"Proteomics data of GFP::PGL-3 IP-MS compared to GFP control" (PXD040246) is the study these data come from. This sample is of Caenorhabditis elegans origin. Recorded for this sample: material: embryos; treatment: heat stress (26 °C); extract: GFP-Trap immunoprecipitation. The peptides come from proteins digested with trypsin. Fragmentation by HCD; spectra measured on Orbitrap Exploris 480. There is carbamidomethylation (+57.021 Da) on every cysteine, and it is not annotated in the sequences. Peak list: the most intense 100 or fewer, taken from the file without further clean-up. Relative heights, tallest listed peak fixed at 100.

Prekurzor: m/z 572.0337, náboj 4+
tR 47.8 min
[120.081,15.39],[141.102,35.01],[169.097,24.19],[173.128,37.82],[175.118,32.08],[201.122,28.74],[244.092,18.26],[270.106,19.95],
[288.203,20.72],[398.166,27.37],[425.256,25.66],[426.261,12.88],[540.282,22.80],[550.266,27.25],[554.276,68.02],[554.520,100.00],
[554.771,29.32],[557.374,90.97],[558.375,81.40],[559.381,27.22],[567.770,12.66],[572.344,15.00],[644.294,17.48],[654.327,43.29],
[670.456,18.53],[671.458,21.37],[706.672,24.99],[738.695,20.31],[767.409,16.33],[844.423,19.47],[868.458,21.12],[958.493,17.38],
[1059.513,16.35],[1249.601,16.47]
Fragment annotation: 175.12 = y1+ +R | 288.20 = y2+ +L | 425.26 = y3+ +H | 540.28 = y4+ +D | 654.33 = y5+ +N | 767.41 = y6+ +L | 868.46 = y7+ +T | 738.70 = y19+++ | 169.10 = b2+ +AP | 141.10 = a2+ | 567.77 = p-NH3++++ | 120.08 = imm. F | 426.26 = y3+ isotope
Interpretation: APSDDLFDRLDTATLNDHLR
Match probability: 0.90
Mods: none
Theoretical neutral mass: 2284.1084 Da
Precursor error: -1.2 ppm
Share of listed intensity explained: 29%
Backbone bonds with an ion: 9 of 19
Source protein: DNA topoisomerase 1 (top-1, O17966)
Position in protein: 608-627
Organism: Caenorhabditis elegans
Order taken from the database: S3-A13